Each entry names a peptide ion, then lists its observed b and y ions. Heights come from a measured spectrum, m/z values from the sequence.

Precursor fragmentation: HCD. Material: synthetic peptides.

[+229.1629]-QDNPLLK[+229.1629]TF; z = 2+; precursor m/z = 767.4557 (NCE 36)
358.229	29	b1
473.256	100	b2
587.299	62	b3
624.392	41	y3
634.392	45	b7^2
684.351	20	b4
684.916	15	b8^2
737.476	29	y4
797.435	41	b5
850.560	6	y5
910.520	33	b6
947.613	44	y6
1061.656	25	y7
1176.683	12	y8

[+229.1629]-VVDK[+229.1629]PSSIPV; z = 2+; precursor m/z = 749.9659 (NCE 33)
215.139	27	y2
328.223	1	y3
329.239	8	b1
428.307	3	b2
542.842	5	b6^2
543.334	17	b3
585.850	5	y9^2
586.358	48	b7^2
599.340	1	y6
642.900	100	b8^2
691.426	2	b9^2
900.592	2	b4
956.598	6	y7
1071.625	1	y8
1170.693	2	y9
1171.709	3	b7
1284.793	4	b8

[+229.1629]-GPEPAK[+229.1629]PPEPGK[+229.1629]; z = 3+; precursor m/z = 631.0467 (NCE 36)
265.679	3	y3^2
287.192	15	b1
376.276	9	y1
378.726	3	y5^2
384.244	1	b2
427.253	32	y6^2
433.297	4	y2
513.287	30	b3
519.821	100	b6^2
530.350	78	y3
568.347	9	b7^2
605.882	8	y7^2
610.340	3	b4
659.393	8	y4
681.395	57	b9^2
689.927	30	y9^2
756.445	22	y5
758.432	2	b11^2
802.974	11	y11^2
853.498	91	y6
1038.635	15	b6
1361.783	2	b9
1378.846	1	y9

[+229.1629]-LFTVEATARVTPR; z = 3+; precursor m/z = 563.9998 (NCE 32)
175.119	25	y1
272.172	12	y2
314.698	2	y5^2
343.254	23	b1
350.217	5	y6^2
373.219	8	y3
400.741	2	y7^2
436.259	100	y8^2
472.288	16	y4
490.323	12	b2
500.780	4	y9^2
550.315	12	y10^2
591.370	36	b3
600.838	11	y11^2
609.856	17	b9^2
628.389	2	y5
659.390	6	b10^2
674.373	50	y12^2
690.439	35	b4
709.914	32	b11^2
758.440	13	b12^2
819.481	60	b5
871.511	3	y8
890.518	13	b6
991.566	3	b7
1062.603	2	b8

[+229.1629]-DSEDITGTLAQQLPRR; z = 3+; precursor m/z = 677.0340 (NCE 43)
175.119	47	y1
214.640	5	y3^2
271.182	3	y4^2
331.220	1	y2
335.211	2	y5^2
345.197	17	b1
399.241	2	y6^2
428.273	9	y3
432.229	8	b2
434.759	4	y7^2
491.301	3	y8^2
541.357	3	y4
541.825	1	y9^2
561.272	16	b3
570.336	2	y10^2
620.860	3	y11^2
669.415	3	y5
676.299	100	b4
677.402	7	y12^2
734.915	1	y13^2
789.383	19	b5
797.474	2	y6
842.952	3	y15^2
868.511	4	y7
890.430	6	b6
927.992	1	b15^2
947.452	7	b7
1048.500	5	b8
1161.584	1	b9

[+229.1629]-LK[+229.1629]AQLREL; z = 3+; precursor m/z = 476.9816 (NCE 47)
132.102	24	y1
261.145	2	y2
343.254	38	b1
350.760	71	b2^2
386.278	90	b3^2
417.246	23	y3
450.308	100	b4^2
506.850	23	b5^2
530.330	13	y4
543.845	14	y7^2
658.388	7	y5
700.512	2	b2
729.425	15	y6
771.549	2	b3
899.608	2	b4

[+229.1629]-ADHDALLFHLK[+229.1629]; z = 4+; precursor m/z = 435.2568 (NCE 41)
277.150	25	b3^2
301.207	8	b1
313.713	13	y3^2
334.664	100	b4^2
370.182	83	b5^2
376.276	52	y1
387.247	2	y4^2
416.234	69	b2
426.724	10	b6^2
489.360	50	y2
553.293	5	b3
626.419	11	y3
668.320	8	b4
739.357	10	b5
773.487	4	y4
852.441	6	b6
965.525	2	b7

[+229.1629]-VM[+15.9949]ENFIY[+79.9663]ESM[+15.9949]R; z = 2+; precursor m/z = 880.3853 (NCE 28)
175.119	57	y1
322.154	12	y2
329.239	100	b1
409.186	57	y3
476.274	27	b2
521.209	4	y7^2
538.229	12	y4
605.317	39	b3
719.360	21	b4
781.259	18	y5
866.428	26	b5
894.343	16	y6
979.512	28	b6
1041.411	11	y7
1155.454	14	y8
1222.542	12	b7
1284.497	5	y9
1351.584	20	b8
1431.532	10	y10

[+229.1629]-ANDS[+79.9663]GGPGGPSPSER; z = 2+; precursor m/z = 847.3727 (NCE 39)
175.119	87	y1
301.207	51	b1
304.162	8	y2
415.250	33	b2
488.246	46	y4
530.277	100	b3
672.331	21	y6
729.353	22	y7
786.374	13	y8
811.318	9	b6
883.427	25	y9
997.470	49	y11
1022.414	7	b9

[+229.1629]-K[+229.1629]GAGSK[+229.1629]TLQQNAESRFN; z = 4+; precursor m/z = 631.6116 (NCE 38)
133.061	100	y1
280.129	5	y2
294.218	9	b1^2
322.728	2	b2^2
358.247	10	b3^2
362.175	2	y6^2
386.758	1	b4^2
406.271	4	b6^3
439.953	12	b7^3
477.648	17	b8^3
520.334	30	b9^3
523.262	16	y4
563.021	19	b10^3
587.428	7	b1
601.035	21	b11^3
624.714	11	b12^3
652.305	4	y5
659.427	4	b7^2
667.728	12	b13^3
696.739	4	b14^3
715.487	5	b3
715.969	4	b8^2
723.342	6	y6
779.998	4	b9^2
837.385	6	y7
844.027	1	b10^2
965.444	4	y8
969.006	1	y16^2
1093.502	2	y9

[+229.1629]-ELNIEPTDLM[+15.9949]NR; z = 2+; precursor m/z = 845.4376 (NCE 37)
175.119	27	y1
289.162	15	y2
359.213	82	b1
472.297	38	b2
549.281	18	y4
586.340	86	b3
664.308	1	y5
699.424	47	b4
765.356	2	y6
828.466	100	b5
862.409	10	y7
925.519	3	b6
991.451	4	y8
1026.567	4	b7
1104.535	2	y9
1141.594	44	b8
1218.578	2	y10
1254.678	5	b9
1331.662	2	y11

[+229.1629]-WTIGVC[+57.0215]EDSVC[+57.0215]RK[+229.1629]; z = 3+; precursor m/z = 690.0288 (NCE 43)
266.692	7	y2^2
376.276	100	y1
416.250	49	b1
439.758	87	y5^2
497.271	13	y6^2
517.297	67	b2
630.381	33	b3
687.403	80	b4
692.407	9	y3
719.853	15	y10^2
776.395	9	y11^2
786.471	33	b5
826.919	10	y12^2
878.508	27	y5
946.502	10	b6
993.535	6	y6
1190.571	10	b8
1282.608	10	y8
1438.698	8	y10